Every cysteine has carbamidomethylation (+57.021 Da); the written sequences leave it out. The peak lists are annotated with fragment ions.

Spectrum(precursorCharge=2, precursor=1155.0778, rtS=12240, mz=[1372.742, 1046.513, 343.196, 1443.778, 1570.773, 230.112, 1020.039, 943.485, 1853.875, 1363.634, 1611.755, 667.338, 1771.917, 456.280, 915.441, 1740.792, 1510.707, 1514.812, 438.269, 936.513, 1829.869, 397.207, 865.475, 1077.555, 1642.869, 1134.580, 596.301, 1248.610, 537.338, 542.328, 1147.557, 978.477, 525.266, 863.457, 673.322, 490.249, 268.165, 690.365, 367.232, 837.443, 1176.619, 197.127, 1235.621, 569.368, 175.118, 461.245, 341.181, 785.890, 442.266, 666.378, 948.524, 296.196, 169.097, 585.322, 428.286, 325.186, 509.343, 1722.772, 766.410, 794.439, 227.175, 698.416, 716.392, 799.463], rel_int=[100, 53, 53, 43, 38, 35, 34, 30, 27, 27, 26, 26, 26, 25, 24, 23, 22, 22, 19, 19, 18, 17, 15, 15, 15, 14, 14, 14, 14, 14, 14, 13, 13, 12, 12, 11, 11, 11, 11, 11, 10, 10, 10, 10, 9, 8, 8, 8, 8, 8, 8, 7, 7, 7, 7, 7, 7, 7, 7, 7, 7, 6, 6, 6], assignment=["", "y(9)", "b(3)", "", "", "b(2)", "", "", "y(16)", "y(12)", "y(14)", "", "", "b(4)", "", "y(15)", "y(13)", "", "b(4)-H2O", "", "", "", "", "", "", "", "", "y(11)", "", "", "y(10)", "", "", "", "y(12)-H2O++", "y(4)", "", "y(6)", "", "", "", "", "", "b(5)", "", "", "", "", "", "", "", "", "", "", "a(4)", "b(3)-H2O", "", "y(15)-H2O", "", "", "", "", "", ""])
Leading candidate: TQLILETFDTTPQMTVDVEK
Reliability: 0.99
Modified residues: none
Precursor error: -4.2 ppm
Intensity explained: 36%
Cleavages seen: 12 of 19

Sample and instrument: Experimental condition: organism: Synechococcus; treatment: cyanophage infection. Protease for the digest: trypsin. Fragment spectra were generated by HCD and measured on Q Exactive.